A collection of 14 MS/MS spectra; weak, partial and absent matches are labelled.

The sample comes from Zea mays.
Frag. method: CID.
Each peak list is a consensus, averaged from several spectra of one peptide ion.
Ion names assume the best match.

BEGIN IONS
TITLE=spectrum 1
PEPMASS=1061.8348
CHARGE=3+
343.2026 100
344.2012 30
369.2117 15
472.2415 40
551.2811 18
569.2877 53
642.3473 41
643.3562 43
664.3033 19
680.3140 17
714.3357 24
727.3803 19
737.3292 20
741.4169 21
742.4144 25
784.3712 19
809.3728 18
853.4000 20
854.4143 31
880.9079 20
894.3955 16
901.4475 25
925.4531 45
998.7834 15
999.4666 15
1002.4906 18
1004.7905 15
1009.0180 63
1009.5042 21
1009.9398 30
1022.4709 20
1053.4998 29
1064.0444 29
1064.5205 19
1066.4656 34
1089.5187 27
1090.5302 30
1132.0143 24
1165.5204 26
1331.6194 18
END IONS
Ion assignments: [(343.2026, "y3"), (472.2415, "y4"), (642.3473, "y6"), (741.4169, "y7"), (901.4475, "y8"), (1002.4906, "y9"), (1089.5187, "y10"), (1165.5204, "y22^2+"), (569.2877, "b6"), (854.4143, "b9"), (925.4531, "b10"), (1053.4998, "b12"), (551.2811, "b6-H2O"), (737.3292, "b8-H2O"), (344.2012, "y3 iso1"), (1090.5302, "y10 iso1")]
Rank 1: TAPEAVDAVAGALQSGEYNSYSTC[Carbamidomethyl]VGLEPAR, probability 0.90

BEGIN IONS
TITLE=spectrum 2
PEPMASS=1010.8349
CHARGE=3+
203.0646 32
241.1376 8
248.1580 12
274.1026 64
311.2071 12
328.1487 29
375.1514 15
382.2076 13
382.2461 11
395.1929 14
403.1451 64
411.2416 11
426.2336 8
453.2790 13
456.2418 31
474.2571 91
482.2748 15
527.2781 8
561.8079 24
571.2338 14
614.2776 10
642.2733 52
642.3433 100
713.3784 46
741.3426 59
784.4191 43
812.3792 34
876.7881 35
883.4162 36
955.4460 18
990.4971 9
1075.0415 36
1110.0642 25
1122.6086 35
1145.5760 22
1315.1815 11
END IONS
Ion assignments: [(248.1580, "y2"), (474.2571, "y4"), (642.3433, "y6"), (713.3784, "y7"), (784.4191, "y8"), (1122.6086, "y12"), (561.8079, "y12^2+"), (990.4971, "y20^2+"), (1110.0642, "y23^2+"), (1145.5760, "y24^2+"), (203.0646, "b2"), (274.1026, "b3"), (403.1451, "b4"), (571.2338, "b6"), (642.2733, "b7"), (741.3426, "b8"), (812.3792, "b9"), (883.4162, "b10"), (456.2418, "y4-H2O"), (527.2781, "y5-H2O"), (375.1514, "a4"), (614.2776, "a7"), (328.1487, "int PET"), (395.1929, "int PAPE")]
Rank 1: SDAEPAAVAAPAPETKSDAEPAAVAAPAPETK, probability 0.90

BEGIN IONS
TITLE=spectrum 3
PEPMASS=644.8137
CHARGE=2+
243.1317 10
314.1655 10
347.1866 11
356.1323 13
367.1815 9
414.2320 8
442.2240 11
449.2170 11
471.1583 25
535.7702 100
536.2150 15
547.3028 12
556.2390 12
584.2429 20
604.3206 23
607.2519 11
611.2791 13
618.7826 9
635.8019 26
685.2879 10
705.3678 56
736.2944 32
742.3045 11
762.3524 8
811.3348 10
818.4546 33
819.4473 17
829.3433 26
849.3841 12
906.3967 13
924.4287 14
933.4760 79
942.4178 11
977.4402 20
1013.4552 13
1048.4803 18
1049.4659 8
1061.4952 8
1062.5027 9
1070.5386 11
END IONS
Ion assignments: [(347.1866, "y3"), (547.3028, "y5"), (604.3206, "y6"), (705.3678, "y7"), (818.4546, "y8"), (933.4760, "y9"), (1070.5386, "y10"), (535.7702, "y10^2+"), (356.1323, "b3"), (471.1583, "b4"), (584.2429, "b5"), (685.2879, "b6"), (742.3045, "b7"), (829.3433, "b8"), (942.4178, "b9"), (1013.4552, "b10"), (811.3348, "b8-H2O"), (556.2390, "a5"), (635.8019, "parent-H2O^2+"), (314.1655, "int IAE"), (819.4473, "y8 iso1")]
Rank 1: SMHDLTGSIAEK, probability 0.99

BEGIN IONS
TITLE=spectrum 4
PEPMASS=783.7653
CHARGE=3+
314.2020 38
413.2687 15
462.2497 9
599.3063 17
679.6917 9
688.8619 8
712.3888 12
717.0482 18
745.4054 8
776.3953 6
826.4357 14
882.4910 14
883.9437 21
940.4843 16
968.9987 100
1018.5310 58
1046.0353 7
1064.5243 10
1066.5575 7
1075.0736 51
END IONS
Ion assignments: [(462.2497, "y4"), (599.3063, "y5"), (712.3888, "y6"), (882.4910, "y8"), (826.4357, "y14^2+"), (883.9437, "y15^2+"), (940.4843, "y16^2+"), (968.9987, "y17^2+"), (1018.5310, "y18^2+"), (1075.0736, "y19^2+"), (717.0482, "y19^3+"), (314.2020, "b3"), (413.2687, "b4"), (1066.5575, "y19-NH3^2+")]
Rank 1: SILVGLDYLHNELGIIHSDLK, probability 0.99

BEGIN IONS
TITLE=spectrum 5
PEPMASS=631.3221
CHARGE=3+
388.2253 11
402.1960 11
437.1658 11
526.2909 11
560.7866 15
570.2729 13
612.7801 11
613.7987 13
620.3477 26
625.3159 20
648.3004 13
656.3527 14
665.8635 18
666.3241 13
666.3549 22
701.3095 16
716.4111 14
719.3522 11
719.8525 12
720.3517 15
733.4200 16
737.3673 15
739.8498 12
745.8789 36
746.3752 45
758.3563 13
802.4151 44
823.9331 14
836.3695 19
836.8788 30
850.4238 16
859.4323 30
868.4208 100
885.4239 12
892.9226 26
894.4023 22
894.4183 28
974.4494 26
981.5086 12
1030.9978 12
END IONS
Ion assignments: [(656.3527, "y5"), (868.4208, "y7"), (981.5086, "y8"), (665.8635, "y11^2+"), (745.8789, "y12^2+"), (802.4151, "y13^2+"), (859.4323, "y14^2+"), (402.1960, "b4"), (850.4238, "y7-H2O"), (737.3673, "y12-NH3^2+"), (894.4183, "b8-NH3"), (625.3159, "parent-H2O^3+"), (666.3549, "y11^2+ iso1"), (746.3752, "y12^2+ iso1")]
Rank 1: SSNLC[Carbamidomethyl]VIHIPDMHLQK, probability 0.90

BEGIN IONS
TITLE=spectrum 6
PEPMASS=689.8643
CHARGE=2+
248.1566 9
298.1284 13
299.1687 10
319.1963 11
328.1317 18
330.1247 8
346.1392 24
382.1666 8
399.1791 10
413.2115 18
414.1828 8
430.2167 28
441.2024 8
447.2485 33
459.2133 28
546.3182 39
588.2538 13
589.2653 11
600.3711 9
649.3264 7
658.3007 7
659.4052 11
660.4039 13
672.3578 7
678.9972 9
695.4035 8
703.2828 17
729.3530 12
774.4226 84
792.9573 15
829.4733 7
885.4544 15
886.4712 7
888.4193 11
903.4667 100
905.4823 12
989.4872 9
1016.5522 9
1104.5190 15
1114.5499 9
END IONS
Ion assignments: [(248.1566, "y2"), (319.1963, "y3"), (447.2485, "y4"), (546.3182, "y5"), (659.4052, "y6"), (774.4226, "y7"), (903.4667, "y8"), (1016.5522, "y9"), (430.2167, "y4-NH3"), (885.4544, "y8-H2O"), (346.1392, "b3-NH3"), (459.2133, "b4-NH3"), (588.2538, "b5-NH3"), (703.2828, "b6-NH3"), (1114.5499, "b10-NH3"), (299.1687, "int VQA"), (886.4712, "y8-H2O iso1")]
Rank 1: QFSLEDLVQATK, probability 0.99

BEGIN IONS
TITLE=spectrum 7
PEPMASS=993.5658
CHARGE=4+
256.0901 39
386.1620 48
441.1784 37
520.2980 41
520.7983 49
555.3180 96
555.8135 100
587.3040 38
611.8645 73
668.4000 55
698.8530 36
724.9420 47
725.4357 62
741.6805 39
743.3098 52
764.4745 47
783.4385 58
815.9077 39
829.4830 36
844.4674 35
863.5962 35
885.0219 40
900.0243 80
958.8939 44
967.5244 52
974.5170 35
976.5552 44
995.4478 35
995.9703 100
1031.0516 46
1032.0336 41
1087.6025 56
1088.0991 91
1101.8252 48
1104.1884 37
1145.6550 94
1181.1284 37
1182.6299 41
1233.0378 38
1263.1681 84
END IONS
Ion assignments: [(587.3040, "y9^2+"), (974.5170, "y16^2+"), (1031.0516, "y17^2+"), (1087.6025, "y18^2+"), (783.4385, "b7"), (555.3180, "b11^2+"), (611.8645, "b12^2+"), (668.4000, "b13^2+"), (724.9420, "b14^2+"), (555.8135, "b11^2+ iso1"), (725.4357, "b14^2+ iso1"), (1088.0991, "y18^2+ iso1")]
Rank 1: SQRNALLIAAALLLYWILFSVTQLVVRLDQMQQR, probability 0.90

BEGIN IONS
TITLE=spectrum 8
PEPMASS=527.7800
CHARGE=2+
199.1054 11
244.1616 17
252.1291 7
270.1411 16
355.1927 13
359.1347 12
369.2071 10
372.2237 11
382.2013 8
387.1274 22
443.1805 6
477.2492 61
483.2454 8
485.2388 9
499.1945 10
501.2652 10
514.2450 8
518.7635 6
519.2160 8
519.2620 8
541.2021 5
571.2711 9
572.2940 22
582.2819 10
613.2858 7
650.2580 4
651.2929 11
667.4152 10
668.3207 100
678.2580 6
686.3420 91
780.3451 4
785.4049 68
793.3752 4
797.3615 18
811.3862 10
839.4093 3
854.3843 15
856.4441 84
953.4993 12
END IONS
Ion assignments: [(244.1616, "y2"), (372.2237, "y3"), (501.2652, "y4"), (572.2940, "y5"), (686.3420, "y6"), (785.4049, "y7"), (856.4441, "y8"), (953.4993, "y9"), (477.2492, "y9^2+"), (199.1054, "b2"), (270.1411, "b3"), (369.2071, "b4"), (483.2454, "b5"), (811.3862, "b8"), (355.1927, "y3-NH3"), (668.3207, "y6-H2O"), (839.4093, "y8-NH3"), (252.1291, "b3-H2O"), (793.3752, "b8-H2O"), (518.7635, "parent-H2O^2+"), (519.2620, "parent-NH3^2+"), (382.2013, "int PAVN"), (443.1805, "int NAEQ"), (582.2819, "int PAVNAE")]
Rank 1: TPAVNAEQPK, probability 0.99

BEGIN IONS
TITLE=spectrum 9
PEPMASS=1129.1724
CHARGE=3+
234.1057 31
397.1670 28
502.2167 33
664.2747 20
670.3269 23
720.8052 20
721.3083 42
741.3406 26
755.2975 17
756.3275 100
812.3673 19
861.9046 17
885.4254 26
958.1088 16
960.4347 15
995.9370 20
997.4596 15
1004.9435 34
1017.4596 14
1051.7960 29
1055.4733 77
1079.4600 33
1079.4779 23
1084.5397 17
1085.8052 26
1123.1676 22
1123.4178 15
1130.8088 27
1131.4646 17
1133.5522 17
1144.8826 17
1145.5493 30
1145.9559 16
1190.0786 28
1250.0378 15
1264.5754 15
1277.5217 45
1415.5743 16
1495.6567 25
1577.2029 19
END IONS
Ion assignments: [(234.1057, "y2"), (397.1670, "y3"), (502.2167, "b4"), (670.3269, "b6"), (741.3406, "b7"), (812.3673, "b8"), (664.2747, "b14^2+"), (720.8052, "b15^2+"), (756.3275, "b16^2+"), (1004.9435, "b21^2+"), (1055.4733, "b22^2+"), (1190.0786, "b25^2+"), (960.4347, "b20-H2O^2+"), (995.9370, "b21-H2O^2+"), (1145.5493, "b24-H2O^2+"), (1123.1676, "parent-H2O^3+")]
Rank 1: RANC[Carbamidomethyl]PAAAGN[Deamidated]GDGNLAPLDTATPTAFDNAYYTN, probability 0.75; or RANC[Carbamidomethyl]PAAAGNGDGN[Deamidated]LAPLDTATPTAFDNAYYTN, probability 0.10
The peaks do not settle the modification site.

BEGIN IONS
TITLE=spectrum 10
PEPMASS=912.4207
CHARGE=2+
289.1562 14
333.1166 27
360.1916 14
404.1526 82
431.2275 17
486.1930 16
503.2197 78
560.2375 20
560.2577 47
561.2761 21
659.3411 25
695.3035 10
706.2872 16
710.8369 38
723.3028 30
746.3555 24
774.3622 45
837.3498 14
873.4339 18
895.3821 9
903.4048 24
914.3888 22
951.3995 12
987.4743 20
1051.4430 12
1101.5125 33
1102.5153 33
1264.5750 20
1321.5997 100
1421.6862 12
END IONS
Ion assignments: [(289.1562, "y2"), (360.1916, "y3"), (431.2275, "y4"), (659.3411, "y6"), (774.3622, "y7"), (873.4339, "y8"), (987.4743, "y9"), (1101.5125, "y10"), (1321.5997, "y12"), (710.8369, "y13^2+"), (746.3555, "y14^2+"), (333.1166, "b3"), (404.1526, "b4"), (503.2197, "b5"), (560.2577, "b6"), (723.3028, "b7"), (837.3498, "b8"), (951.3995, "b9"), (1264.5750, "b12"), (486.1930, "b5-NH3"), (706.2872, "b7-NH3"), (695.3035, "a7"), (903.4048, "parent-H2O^2+"), (1102.5153, "y10 iso1")]
Rank 1: SNMAVGYNNVDVEAANR, probability 0.99

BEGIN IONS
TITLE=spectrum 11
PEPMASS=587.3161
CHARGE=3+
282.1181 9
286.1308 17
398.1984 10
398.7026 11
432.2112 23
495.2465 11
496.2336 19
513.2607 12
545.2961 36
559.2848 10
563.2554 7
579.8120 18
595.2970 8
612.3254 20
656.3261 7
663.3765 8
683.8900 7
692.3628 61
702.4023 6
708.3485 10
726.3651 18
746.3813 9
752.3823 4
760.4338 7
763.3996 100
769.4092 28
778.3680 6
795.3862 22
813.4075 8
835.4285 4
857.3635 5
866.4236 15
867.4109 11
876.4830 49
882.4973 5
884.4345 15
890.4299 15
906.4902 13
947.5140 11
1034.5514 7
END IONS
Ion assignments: [(432.2112, "y3"), (545.2961, "y4"), (692.3628, "y5"), (763.3996, "y6"), (876.4830, "y7"), (947.5140, "y8"), (1034.5514, "y9"), (513.2607, "b5"), (612.3254, "b6"), (726.3651, "b7"), (813.4075, "b8"), (884.4345, "b9"), (746.3813, "y6-NH3"), (495.2465, "b5-H2O"), (496.2336, "b5-NH3"), (595.2970, "b6-NH3"), (708.3485, "b7-H2O"), (795.3862, "b8-H2O"), (866.4236, "b9-H2O"), (867.4109, "b9-NH3"), (286.1308, "int GLD")]
Rank 1: QVGLDVNSALAFLQER, probability 0.99

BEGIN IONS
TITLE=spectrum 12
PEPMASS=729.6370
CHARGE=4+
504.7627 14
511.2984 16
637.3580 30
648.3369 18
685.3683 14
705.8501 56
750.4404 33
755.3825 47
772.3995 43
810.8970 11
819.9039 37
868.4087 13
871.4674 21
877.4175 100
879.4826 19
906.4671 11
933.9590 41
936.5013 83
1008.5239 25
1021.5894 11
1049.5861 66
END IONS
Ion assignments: [(685.3683, "y5"), (772.3995, "y6"), (871.4674, "y7"), (1008.5239, "y8"), (504.7627, "y8^2+"), (648.3369, "y11^2+"), (705.8501, "y12^2+"), (755.3825, "y13^2+"), (819.9039, "y14^2+"), (877.4175, "y15^2+"), (933.9590, "y16^2+"), (637.3580, "b6"), (750.4404, "b7"), (879.4826, "b8"), (936.5013, "b9"), (1049.5861, "b10"), (868.4087, "y15-H2O^2+"), (1021.5894, "a10")]
Rank 1: SLSVHLIEGIIDEVDSTVHVSWVQPR, probability 0.99

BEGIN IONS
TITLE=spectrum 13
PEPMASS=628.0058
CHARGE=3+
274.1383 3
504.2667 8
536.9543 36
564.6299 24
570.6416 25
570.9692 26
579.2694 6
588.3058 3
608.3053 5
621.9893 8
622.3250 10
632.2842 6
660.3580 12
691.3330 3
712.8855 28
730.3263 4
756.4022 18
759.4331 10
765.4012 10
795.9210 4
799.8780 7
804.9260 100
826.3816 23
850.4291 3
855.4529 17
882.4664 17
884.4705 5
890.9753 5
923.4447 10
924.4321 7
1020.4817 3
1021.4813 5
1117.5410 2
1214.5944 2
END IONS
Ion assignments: [(504.2667, "y4"), (660.3580, "y6"), (759.4331, "y7"), (712.8855, "y13^2+"), (756.4022, "y14^2+"), (804.9260, "y15^2+"), (536.9543, "y15^3+"), (855.4529, "y16^2+"), (570.6416, "y16^3+"), (890.9753, "y17^2+"), (274.1383, "b3"), (795.9210, "y15-H2O^2+"), (882.4664, "y17-NH3^2+"), (621.9893, "parent-H2O^3+"), (622.3250, "parent-NH3^3+"), (570.9692, "y16^3+ iso1")]
Rank 1: TATPSPSRPLDVGVVETR, probability 0.90

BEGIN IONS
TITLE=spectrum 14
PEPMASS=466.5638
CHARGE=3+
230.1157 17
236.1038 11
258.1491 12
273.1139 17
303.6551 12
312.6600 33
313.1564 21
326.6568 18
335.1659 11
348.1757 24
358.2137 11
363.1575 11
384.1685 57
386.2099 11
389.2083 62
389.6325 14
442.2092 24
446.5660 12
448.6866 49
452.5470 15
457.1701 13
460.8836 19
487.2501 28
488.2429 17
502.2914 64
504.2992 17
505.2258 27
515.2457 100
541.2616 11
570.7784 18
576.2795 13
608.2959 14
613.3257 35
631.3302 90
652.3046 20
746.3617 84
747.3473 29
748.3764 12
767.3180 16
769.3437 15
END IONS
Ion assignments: [(389.2083, "y3"), (502.2914, "y4"), (631.3302, "y5"), (746.3617, "y6"), (442.2092, "y7^2+"), (258.1491, "b2"), (386.2099, "b3"), (515.2457, "b4"), (652.3046, "b5"), (326.6568, "b5^2+"), (767.3180, "b6"), (384.1685, "b6^2+"), (448.6866, "b7^2+"), (505.2258, "b8^2+"), (273.1139, "y2-NH3"), (613.3257, "y5-H2O"), (358.2137, "a3"), (487.2501, "a4"), (460.8836, "parent-NH3^3+")]
Rank 1: TRQEHDELVDR, probability 0.99